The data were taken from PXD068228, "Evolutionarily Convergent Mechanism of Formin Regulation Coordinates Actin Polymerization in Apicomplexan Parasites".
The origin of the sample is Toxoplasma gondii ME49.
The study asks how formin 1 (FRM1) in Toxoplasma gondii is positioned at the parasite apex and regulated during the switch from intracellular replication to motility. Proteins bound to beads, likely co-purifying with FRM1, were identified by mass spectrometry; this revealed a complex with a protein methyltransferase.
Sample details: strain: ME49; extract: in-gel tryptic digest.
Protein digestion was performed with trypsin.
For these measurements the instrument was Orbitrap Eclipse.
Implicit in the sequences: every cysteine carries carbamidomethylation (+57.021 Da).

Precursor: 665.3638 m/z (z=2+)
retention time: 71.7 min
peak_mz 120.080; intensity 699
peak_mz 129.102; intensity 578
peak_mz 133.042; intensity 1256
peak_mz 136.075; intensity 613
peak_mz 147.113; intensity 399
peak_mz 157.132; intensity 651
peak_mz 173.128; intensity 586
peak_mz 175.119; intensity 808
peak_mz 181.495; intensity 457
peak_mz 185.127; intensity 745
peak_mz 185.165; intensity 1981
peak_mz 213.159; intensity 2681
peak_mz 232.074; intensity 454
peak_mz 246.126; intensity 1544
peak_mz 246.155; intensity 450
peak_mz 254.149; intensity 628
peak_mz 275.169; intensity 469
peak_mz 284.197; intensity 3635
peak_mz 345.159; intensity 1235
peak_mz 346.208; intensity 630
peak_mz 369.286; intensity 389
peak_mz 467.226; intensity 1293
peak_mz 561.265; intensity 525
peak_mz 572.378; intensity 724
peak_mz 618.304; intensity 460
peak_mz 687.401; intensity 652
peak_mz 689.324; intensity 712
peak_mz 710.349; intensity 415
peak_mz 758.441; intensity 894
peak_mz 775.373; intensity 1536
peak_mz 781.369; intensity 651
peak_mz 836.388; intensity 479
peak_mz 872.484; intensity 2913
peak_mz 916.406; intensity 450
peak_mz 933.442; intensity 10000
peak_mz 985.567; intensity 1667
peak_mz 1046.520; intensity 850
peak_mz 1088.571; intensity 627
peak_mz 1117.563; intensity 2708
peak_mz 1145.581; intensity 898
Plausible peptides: {"LACINADLLAGAK": 0.99}
PTMs: only the fixed ones
Formula: C57H100N16O18S
Calculated mass: 1328.7122 Da
Share of listed intensity explained: 26%
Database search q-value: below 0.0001
Species: Toxoplasma gondii
Order not fixed by the main ion series: L1-A2, G11-A12
Peak assignments:
peak_mz 120.080; intensity 699; annotation unknown
peak_mz 129.102; intensity 578; annotation y1-H2O
peak_mz 133.042; intensity 1256; annotation imm. C(cam)
peak_mz 136.075; intensity 613; annotation unknown
peak_mz 147.113; intensity 399; annotation y1
peak_mz 157.132; intensity 651; annotation a2
peak_mz 173.128; intensity 586; annotation unknown
peak_mz 175.119; intensity 808; annotation unknown
peak_mz 181.495; intensity 457; annotation unknown
peak_mz 185.127; intensity 745; annotation b2
peak_mz 185.165; intensity 1981; annotation unknown
peak_mz 213.159; intensity 2681; annotation unknown
peak_mz 232.074; intensity 454; annotation unknown
peak_mz 246.126; intensity 1544; annotation unknown
peak_mz 246.155; intensity 450; annotation unknown
peak_mz 254.149; intensity 628; annotation unknown
peak_mz 275.169; intensity 469; annotation y3
peak_mz 284.197; intensity 3635; annotation unknown
peak_mz 345.159; intensity 1235; annotation b3
peak_mz 346.208; intensity 630; annotation y4
peak_mz 369.286; intensity 389; annotation unknown
peak_mz 467.226; intensity 1293; annotation unknown
peak_mz 561.265; intensity 525; annotation unknown
peak_mz 572.378; intensity 724; annotation y6
peak_mz 618.304; intensity 460; annotation unknown
peak_mz 687.401; intensity 652; annotation y7
peak_mz 689.324; intensity 712; annotation unknown
peak_mz 710.349; intensity 415; annotation unknown
peak_mz 758.441; intensity 894; annotation y8
peak_mz 775.373; intensity 1536; annotation unknown
peak_mz 781.369; intensity 651; annotation unknown
peak_mz 836.388; intensity 479; annotation unknown
peak_mz 872.484; intensity 2913; annotation y9
peak_mz 916.406; intensity 450; annotation unknown
peak_mz 933.442; intensity 10000; annotation unknown
peak_mz 985.567; intensity 1667; annotation y10
peak_mz 1046.520; intensity 850; annotation unknown
peak_mz 1088.571; intensity 627; annotation unknown
peak_mz 1117.563; intensity 2708; annotation unknown
peak_mz 1145.581; intensity 898; annotation unknown